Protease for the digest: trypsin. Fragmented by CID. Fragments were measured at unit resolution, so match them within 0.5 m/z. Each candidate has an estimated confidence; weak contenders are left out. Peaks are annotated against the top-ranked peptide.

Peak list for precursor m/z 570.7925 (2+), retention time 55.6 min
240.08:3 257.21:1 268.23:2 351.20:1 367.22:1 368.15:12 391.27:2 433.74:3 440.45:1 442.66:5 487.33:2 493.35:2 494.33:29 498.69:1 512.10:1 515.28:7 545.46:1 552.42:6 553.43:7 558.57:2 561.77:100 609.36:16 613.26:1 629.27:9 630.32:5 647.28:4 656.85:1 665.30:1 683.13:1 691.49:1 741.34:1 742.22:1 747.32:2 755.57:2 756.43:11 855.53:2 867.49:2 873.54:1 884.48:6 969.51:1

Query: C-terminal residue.
Lysine (K)

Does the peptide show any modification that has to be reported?
Yes. To be listed: a heavy SILAC label on K9.

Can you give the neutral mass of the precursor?
1139.570 Da, where the mass equals 2 times (m/z − 1.00728).

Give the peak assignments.
494.33 = y4; 609.36 = y5; 756.43 = y6; 884.48 = y7; 442.66 = y7^2; 647.28 = b5; 433.74 = y7-H2O^2; 240.08 = b2-NH3; 368.15 = b3-NH3; 515.28 = b4-NH3; 629.27 = b5-H2O; 561.77 = parent-H2O^2

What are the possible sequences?
QQQFDPELK[+8.0142]
Posterior probability: 0.99

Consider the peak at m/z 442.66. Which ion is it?
The peak at m/z 442.66 is y7^2: the last 7 residues (QFDPELK), charge 2+.

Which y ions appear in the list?
y4, y5, y6 and y7.